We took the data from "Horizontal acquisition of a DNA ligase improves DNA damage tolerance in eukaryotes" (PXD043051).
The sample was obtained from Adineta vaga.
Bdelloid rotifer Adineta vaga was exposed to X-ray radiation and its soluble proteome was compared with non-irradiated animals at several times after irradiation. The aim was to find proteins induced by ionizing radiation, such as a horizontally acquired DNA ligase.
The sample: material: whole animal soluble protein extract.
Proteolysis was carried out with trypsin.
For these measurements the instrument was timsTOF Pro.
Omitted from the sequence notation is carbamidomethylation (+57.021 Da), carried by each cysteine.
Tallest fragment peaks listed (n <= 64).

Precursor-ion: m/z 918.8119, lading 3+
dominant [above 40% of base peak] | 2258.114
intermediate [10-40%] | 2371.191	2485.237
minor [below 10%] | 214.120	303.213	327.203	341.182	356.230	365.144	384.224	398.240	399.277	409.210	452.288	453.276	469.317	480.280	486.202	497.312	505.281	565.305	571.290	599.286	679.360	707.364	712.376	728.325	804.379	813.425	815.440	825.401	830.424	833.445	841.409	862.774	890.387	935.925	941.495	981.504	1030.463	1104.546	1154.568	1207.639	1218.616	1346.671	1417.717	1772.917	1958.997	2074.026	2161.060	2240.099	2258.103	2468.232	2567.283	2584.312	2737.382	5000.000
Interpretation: AVVNLPSDWIEIAELYQTFFDKR
Estimated probability: 99%
Alternative assignments: none
PTMs: none | Monoisotopic mass: 2753.4065 Da | Precursor error: +2.7 ppm | Explained intensity: 80% | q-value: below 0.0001 | Precursor neutral mass: 2753.414 Da | Order not fixed by the main ion series: A1-V2, E11-I12, E14-L15, Y16-Q17, F20-D21, K22-R23
Peaks accounted for: 2258.114 is y18 | 2485.237 is y20 | 2371.191 is y19 | 2584.312 is y21 | 497.312 is b5 | 2161.060 is y17 | 728.325 is int(PSDWIE) | 384.224 is b4 | 327.203 is int(VNL) | 480.280 is b5-NH3 | 2567.283 is y21-NH3 | 1104.546 is y8 | 813.425 is y6 | 599.286 is int(PSDWI) | 2074.026 is y16 | 2240.099 is y18-H2O | 1958.997 is y15 | 214.120 is int(VN) | 712.376 is y5 | 356.230 is a4 | 565.305 is y4 | 1346.671 is y10 | 303.213 is y2 | 1772.917 is y14 | 2468.232 is y20-NH3 | 830.424 is y13++ | 1417.717 is y11